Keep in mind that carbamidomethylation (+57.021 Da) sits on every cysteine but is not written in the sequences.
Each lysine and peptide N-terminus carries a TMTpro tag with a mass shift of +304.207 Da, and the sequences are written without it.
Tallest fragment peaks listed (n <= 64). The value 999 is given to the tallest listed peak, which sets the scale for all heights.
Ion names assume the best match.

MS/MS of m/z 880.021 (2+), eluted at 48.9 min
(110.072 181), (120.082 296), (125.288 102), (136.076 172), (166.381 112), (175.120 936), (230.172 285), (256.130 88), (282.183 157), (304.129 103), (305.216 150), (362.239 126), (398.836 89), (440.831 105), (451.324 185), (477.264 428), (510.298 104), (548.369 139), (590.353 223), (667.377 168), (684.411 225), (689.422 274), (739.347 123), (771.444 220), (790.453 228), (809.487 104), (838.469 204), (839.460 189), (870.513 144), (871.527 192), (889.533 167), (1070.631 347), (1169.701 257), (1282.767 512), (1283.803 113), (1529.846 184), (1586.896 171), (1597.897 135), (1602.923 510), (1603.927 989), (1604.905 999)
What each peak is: y1 +R at 175.120, y6 at 684.411, y7 +S at 771.444, y8 +V at 870.513, y10 +TV at 1070.631, y11 +V at 1169.701, b1 +G at 362.239, b2 +D at 477.264, b3 +I at 590.353, b4 +V at 689.422, b6 +TV at 889.533, y6-NH3 at 667.377, b6-H2O at 871.527, int. SPA at 256.130, int. PAL at 282.183, int. PALLD at 510.298, intact tag at 305.216
Putative peptide: GDIVTVVSPALLDR
Confidence in the match: confident
Next best: none
Monoisotopic mass: 1758.0212 Da | Matched intensity: 40% | Backbone bonds with an ion: 8 of 13 | Neutral mass: 1758.027 Da

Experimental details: Taxonomy: Mus musculus. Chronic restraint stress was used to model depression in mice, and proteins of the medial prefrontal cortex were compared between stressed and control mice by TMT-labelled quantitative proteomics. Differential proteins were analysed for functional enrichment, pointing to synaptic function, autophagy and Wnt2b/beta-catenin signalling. Peptides were generated by digestion with trypsin. Instrument used: Orbitrap Fusion Lumos.